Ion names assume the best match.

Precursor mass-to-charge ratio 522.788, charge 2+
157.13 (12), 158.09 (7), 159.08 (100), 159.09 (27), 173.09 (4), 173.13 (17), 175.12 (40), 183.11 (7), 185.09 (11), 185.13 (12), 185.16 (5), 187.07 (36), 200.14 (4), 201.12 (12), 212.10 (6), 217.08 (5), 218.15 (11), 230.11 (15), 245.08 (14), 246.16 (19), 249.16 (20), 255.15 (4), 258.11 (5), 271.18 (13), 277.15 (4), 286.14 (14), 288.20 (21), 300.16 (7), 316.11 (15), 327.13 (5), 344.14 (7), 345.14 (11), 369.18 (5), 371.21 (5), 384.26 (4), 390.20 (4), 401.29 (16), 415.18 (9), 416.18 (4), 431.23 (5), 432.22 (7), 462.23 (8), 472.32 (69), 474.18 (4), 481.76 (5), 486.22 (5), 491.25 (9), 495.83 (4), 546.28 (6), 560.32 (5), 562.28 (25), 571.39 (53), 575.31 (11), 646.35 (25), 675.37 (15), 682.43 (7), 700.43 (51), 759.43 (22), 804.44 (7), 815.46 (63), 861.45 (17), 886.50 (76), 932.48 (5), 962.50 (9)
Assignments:
175.12  y1 +R
288.20  y2 +L
401.29  y3 +I
472.32  y4 +A
571.39  y5 +V
700.43  y6 +E
815.46  y7 +D
886.50  y8 +A
159.08  b2 +SA
230.11  b3 +A
345.14  b4 +D
474.18  b5 +E
158.09  y1-NH3
271.18  y2-NH3
384.26  y3-NH3
682.43  y6-H2O
212.10  b3-H2O
327.13  b4-H2O
157.13  internal AI-CO
185.13  internal AI
217.08  internal DE-CO
245.08  internal DE
258.11  internal AAD
300.16  internal EVA
316.11  internal ADE
344.14  internal DEV
415.18  internal ADEV
Peptide candidates:
#1 SAADEVAILR, 0.99
Molecular formula: C44H77N13O16 | Monoisotopic mass: 1043.5611 Da
Looks chimeric with: DAVLALSEAR (2+), giving b2 187.07, y2 246.16, b3 286.14, y4 462.23, y5 575.31, y6 646.35, y7 759.43

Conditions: Species in the dataset: Alteromonas macleodii and Ruegeria pomeroyi DSS-3. The sample: strain: DSS-3; material: cells; medium: glucose + acetate. Digest: trypsin. Mass spectrometer: Orbitrap Fusion.